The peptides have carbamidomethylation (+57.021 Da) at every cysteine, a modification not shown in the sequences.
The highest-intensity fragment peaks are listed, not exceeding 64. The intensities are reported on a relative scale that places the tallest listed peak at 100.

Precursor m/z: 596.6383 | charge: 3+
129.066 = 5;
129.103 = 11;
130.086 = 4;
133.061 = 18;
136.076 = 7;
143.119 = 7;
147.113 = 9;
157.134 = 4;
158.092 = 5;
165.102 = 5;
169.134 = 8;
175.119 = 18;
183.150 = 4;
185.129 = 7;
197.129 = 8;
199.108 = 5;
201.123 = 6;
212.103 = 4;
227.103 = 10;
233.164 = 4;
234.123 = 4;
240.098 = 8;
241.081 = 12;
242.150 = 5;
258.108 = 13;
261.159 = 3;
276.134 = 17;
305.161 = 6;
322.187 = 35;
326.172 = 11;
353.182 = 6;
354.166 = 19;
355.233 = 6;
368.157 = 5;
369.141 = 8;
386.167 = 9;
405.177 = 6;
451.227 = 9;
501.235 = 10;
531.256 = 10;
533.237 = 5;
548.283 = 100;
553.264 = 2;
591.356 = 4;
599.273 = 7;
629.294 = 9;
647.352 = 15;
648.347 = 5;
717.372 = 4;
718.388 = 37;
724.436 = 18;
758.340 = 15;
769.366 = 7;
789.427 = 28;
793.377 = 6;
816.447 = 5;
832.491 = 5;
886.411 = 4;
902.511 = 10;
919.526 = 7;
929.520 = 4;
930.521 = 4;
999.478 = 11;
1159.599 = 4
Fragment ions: 175.119 y1 +R, 322.187 y2 +F, 451.227 y3 +E, 548.283 y4 +P, 647.352 y5 +V, 718.388 y6 +A, 789.427 y7 +A, 902.511 y8 +L, 241.081 b2 +(pyro)-QE, 354.166 b3 +I, 501.235 b4 +F, 629.294 b5 +Q, 758.340 b6 +E, 999.478 b8 +QL, 158.092 y1-NH3, 305.161 y2-NH3, 531.256 y4-NH3, 326.172 a3, 157.134 LA-CO internal, 169.134 VP-CO internal, 185.129 LA internal, 197.129 VP internal, 199.108 PE-CO internal, 227.103 PE internal, 233.164 IF-CO internal, 240.098 QE-H2O internal, 242.150 QL internal, 258.108 QE internal, 261.159 IF internal, 276.134 FQ internal, 355.233 LAAV internal, 368.157 QEQ-H2O internal, 386.167 QEQ internal, 405.177 FQE internal, 533.237 FQEQ internal
Putative peptide: (pyro)-QEIFQEQLAAVPEFR
Chance of being right: 99%
Theoretical neutral mass: 1786.8890 Da
Explained intensity: 72%
Protein match: Coatomer subunit gamma-1 (COPG1, Q9Y678)
Precursor neutral mass: 1786.893 Da

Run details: Sample: Homo sapiens. Conditions of this sample: material: cell line; strain: HEYA8. Protein digestion was performed with trypsin. The technique used to fragment the peptides was HCD.